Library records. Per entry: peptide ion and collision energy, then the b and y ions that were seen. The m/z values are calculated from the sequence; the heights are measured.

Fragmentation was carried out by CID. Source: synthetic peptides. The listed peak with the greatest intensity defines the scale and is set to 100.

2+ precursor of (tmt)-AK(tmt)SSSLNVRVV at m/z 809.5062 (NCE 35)
301.207 2 b_1
373.256 3 y_3
460.284 3 b_5^2+
472.324 3 y_4
516.826 5 b_6^2+
573.848 39 b_7^2+
586.367 4 y_5
623.382 17 b_8^2+
658.465 11 b_2
659.406 14 y_10^2+
699.451 3 y_6
701.433 100 b_9^2+
745.497 8 b_3
750.967 30 b_10^2+
786.483 8 y_7
832.529 3 b_4
873.515 6 y_8
919.561 4 b_5
960.547 14 y_9
1032.645 4 b_6
1146.688 9 b_7
1245.757 7 b_8
1317.805 8 y_10

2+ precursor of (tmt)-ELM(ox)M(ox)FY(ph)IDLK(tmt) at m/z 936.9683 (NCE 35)
359.213 13 b_1
376.276 87 y_1
472.297 15 b_2
480.754 3 y_5^2+
489.360 100 y_2
554.288 2 y_6^2+
604.387 14 y_3
619.332 14 b_3
627.806 5 y_7^2+
701.323 9 y_8^2+
717.471 21 y_4
757.866 17 y_9^2+
766.368 22 b_4
913.436 86 b_5
960.500 11 y_5
1107.569 17 y_6
1156.466 9 b_6
1254.604 11 y_7
1269.550 9 b_7
1384.577 53 b_8
1401.640 10 y_8
1497.661 17 b_9
1514.724 5 y_9

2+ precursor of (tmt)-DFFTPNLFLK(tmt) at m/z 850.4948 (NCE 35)
345.197 22 b_1
376.276 21 y_1
489.360 18 y_2
492.266 21 b_2
636.428 21 y_3
639.334 38 b_3
740.382 54 b_4
749.512 8 y_4
863.555 4 y_5
951.477 10 b_6
960.608 100 y_6
1061.656 29 y_7
1064.561 15 b_7
1208.724 17 y_8
1211.630 16 b_8
1324.714 12 b_9
1355.792 14 y_9

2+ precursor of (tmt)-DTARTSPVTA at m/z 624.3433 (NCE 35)
191.103 8 y_2
345.197 59 b_1
366.206 2 y_7^2+
387.224 12 y_4
387.719 9 b_5^2+
401.725 3 y_8^2+
431.235 17 b_6^2+
446.245 19 b_2
452.248 2 y_9^2+
474.256 5 y_5
479.761 14 b_7^2+
517.282 25 b_3
529.296 75 b_8^2+
575.304 5 y_6
579.819 100 b_9^2+
673.383 6 b_4
731.405 16 y_7
774.431 5 b_5
802.442 28 y_8
861.463 11 b_6
903.489 81 y_9
958.516 5 b_7
1057.584 19 b_8

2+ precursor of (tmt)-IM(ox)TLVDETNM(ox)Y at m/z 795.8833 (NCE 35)
329.117 18 y_2
343.254 18 b_1
443.159 16 y_3
490.290 5 b_2
544.207 26 y_4
591.337 8 b_3
673.250 18 y_5
704.421 100 b_4
788.277 11 y_6
803.490 68 b_5
887.345 13 y_7
918.517 18 b_6
1000.429 5 y_8
1047.559 39 b_7
1101.477 5 y_9
1148.607 34 b_8
1248.512 11 y_10
1262.650 29 b_9

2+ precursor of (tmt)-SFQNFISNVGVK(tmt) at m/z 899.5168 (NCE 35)
317.202 11 b_1
376.276 62 y_1
464.271 15 b_2
475.344 14 y_2
532.366 79 y_3
592.329 30 b_3
631.434 29 y_4
706.372 46 b_4
745.477 27 y_5
832.509 100 y_6
853.441 81 b_5
945.593 47 y_7
966.525 70 b_6
1053.557 24 b_7
1092.661 30 y_8
1167.600 39 b_8
1206.704 29 y_9
1266.668 52 b_9
1323.689 22 b_10
1334.763 14 y_10
1422.758 33 b_11
1481.831 10 y_11

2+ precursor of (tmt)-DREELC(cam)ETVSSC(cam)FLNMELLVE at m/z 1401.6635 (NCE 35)
501.298 1 b_2
630.341 2 b_3
759.383 5 b_4
848.379 2 b_12^2+
872.468 4 b_5
921.914 5 b_13^2+
978.456 9 b_14^2+
1032.498 2 b_6
1035.477 18 b_15^2+
1100.997 18 b_16^2+
1161.541 8 b_7
1165.519 87 b_17^2+
1222.061 96 b_18^2+
1262.588 4 b_8
1278.603 100 b_19^2+
1328.137 54 b_20^2+
1361.657 16 b_9
1448.689 4 b_10
1535.721 3 b_11
1695.752 1 b_12
1842.820 3 b_13
1955.904 5 b_14

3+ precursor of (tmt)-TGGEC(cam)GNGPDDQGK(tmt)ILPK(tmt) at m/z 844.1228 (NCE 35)
331.218 5 b_1
376.276 15 y_1
388.239 2 b_2
445.261 3 b_3
473.328 73 y_2
528.881 8 y_5^2+
557.392 19 y_6^2+
574.303 10 b_4
586.413 19 y_3
621.421 64 y_7^2+
678.934 100 y_8^2+
699.497 14 y_4
734.334 6 b_5
736.448 2 y_9^2+
784.974 13 y_10^2+
791.356 17 b_6
813.485 29 y_11^2+
870.506 2 y_12^2+
899.017 8 y_13^2+
905.398 12 b_7
916.436 30 b_14^2+
962.420 6 b_8
972.978 30 b_15^2+
979.032 3 y_14^2+
1029.520 57 b_16^2+
1043.554 3 y_15^2+
1056.755 2 y_5
1059.473 1 b_9
1072.065 2 y_16^2+
1078.046 1 b_17^2+
1100.575 1 y_17^2+
1113.776 5 y_6
1174.500 29 b_10
1241.835 2 y_7
1289.527 41 b_11
1356.861 1 y_8
1417.585 2 b_12
1474.607 1 b_13

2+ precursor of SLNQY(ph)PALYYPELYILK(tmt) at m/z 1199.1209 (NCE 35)
376.276 17 y_1
489.360 8 y_2
602.444 8 y_3
634.379 9 y_8^2+
686.255 24 b_5
715.910 3 y_9^2+
765.507 11 y_4
772.452 3 y_10^2+
783.307 3 b_6
807.971 3 y_11^2+
854.344 3 b_7
856.497 7 y_12^2+
878.591 7 y_5
967.428 13 b_8
978.012 8 y_13^2+
1007.634 5 y_6
1042.041 6 y_14^2+
1099.063 17 y_15^2+
1104.687 100 y_7
1130.492 40 b_9
1155.605 19 y_16^2+
1267.750 82 y_8
1293.555 28 b_10
1390.608 3 b_11
1430.813 50 y_9
1519.651 4 b_12
1543.897 9 y_10
1614.934 4 y_11
1632.734 8 b_13
1711.987 72 y_12
1795.798 5 b_14
1908.882 3 b_15
1955.017 4 y_13